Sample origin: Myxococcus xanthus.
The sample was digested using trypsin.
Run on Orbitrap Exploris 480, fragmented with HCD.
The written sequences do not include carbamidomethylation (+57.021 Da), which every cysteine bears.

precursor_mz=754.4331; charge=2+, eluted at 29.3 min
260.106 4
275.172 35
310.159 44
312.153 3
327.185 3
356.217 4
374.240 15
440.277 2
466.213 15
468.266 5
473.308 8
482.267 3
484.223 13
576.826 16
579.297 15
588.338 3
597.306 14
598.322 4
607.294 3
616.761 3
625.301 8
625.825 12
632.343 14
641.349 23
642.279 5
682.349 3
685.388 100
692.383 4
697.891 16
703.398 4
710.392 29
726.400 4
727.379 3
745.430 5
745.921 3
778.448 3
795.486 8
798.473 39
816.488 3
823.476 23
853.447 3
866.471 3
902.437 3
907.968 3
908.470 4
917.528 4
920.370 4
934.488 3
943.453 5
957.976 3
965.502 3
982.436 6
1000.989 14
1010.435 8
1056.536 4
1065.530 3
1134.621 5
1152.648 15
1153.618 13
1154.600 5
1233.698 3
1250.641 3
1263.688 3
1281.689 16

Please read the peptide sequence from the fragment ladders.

With m/z 754.4331 and charge 2+, the precursor has a neutral mass of 1506.852 Da.

From a start of water plus a proton (19.018), the y ions read from the C-terminal end:
y? 275.172: +256.154 = perhaps K + Q (order unknown)
y? 374.240: +99.068 = V
y? 473.308: +99.068 = V
y? 588.338: +115.030 = D
y? 685.388: +97.050 = P
y? 798.473: +113.085 = L/I
y? 1152.648: +354.175 = K(+226.08)
y? 1281.689: +129.041 = E
MH+ minus the last y ion: 226.17 = tentatively L/I + L/I

b series (read from the N-terminus; start 1.007, a proton):
b? 356.217: +355.210 = a gap of unknown composition
b? 710.392: +354.175 = K(+226.08)
b? 823.476: +113.084 = L/I
b? 1134.621: +311.145 = a gap of unknown composition
b? 1233.698: +99.077 = V
Last b -> MH+ - H2O (whole peptide): 256.15 = perhaps K + Q (order unknown)

Result: [226.17 Da]EK[Biotin]LPDVV[256.154 Da], incomplete where a mass is shown. L stands for leucine or isoleucine, which have the same mass.

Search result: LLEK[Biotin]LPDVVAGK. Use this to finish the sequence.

226.17 = LL (calculated 226.168)
256.154 = AGK (calculated 256.154)
The peptide's calculated mass is 1506.848 Da.

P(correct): 90%
Peak labels: y3 at 275.17; y4 at 374.24; y5 at 473.31; y6 at 588.34; y7 at 685.39; y8 at 798.47; y9 at 1152.65; y9²⁺ at 576.83; y10 at 1281.69; y10²⁺ at 641.35; y11²⁺ at 697.89; b3 at 356.22; b4 at 710.39; b5 at 823.48; b8 at 1134.62; b9 at 1233.70; y10-H2O at 1263.69; y10-H2O²⁺ at 632.34; b4-H2O at 692.38; a5 at 795.49; p-H2O²⁺ at 745.43; p-NH3²⁺ at 745.92; internal PDV at 312.15; internal EK[Biotin]-H2O at 466.21; internal K[Biotin]L at 468.27; internal EK[Biotin] at 484.22; internal LEK[Biotin]-H2O at 579.30; internal LEK[Biotin] at 597.31